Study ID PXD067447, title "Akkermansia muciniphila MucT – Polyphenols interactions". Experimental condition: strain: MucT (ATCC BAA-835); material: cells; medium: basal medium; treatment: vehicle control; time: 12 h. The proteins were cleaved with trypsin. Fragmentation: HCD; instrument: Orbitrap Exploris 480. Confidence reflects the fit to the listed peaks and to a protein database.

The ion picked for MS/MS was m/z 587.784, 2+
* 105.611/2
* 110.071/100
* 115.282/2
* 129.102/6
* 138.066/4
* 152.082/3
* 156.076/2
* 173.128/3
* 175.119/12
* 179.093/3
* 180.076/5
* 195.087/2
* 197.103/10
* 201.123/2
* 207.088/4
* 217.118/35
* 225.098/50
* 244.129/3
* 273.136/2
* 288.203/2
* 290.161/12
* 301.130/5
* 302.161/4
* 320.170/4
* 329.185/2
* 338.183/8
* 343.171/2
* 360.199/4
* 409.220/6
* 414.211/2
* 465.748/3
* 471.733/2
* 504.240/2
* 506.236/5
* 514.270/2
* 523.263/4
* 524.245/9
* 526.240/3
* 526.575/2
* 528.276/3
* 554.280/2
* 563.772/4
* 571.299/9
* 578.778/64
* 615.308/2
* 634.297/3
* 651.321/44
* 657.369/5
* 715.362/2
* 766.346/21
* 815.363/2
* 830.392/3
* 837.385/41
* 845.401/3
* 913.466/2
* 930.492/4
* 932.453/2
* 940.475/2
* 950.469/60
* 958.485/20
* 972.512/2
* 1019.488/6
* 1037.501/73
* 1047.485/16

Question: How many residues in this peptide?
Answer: Number of residues: 11.

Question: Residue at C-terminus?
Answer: Arginine, written R.

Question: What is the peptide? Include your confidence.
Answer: HSLADGAYGQR
Confidence: 99%

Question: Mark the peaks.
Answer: 110.071 H immonium, 173.128 internal SL-CO, 175.119 y1, 197.103 a2, 201.123 internal SL, 207.088 b2-H2O, 225.098 b2, 320.170 b3-H2O, 338.183 b3, 343.171 y3-NH3, 360.199 y3, 409.220 b4, 506.236 b5-H2O, 523.263 y4, 524.245 b5, 578.778 parent-H2O(2+), 634.297 b7-H2O, 651.321 y6, 766.346 y7, 815.363 b8, 837.385 y8, 932.453 y9-H2O, 950.469 y9, 1019.488 y10-H2O, 1037.501 y10

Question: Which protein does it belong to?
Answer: Galactokinase (Amuc_0969, B2UQR6), residues 221 to 231.

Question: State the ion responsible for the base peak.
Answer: That's H immonium at m/z 110.071, in other words the immonium ion of histidine.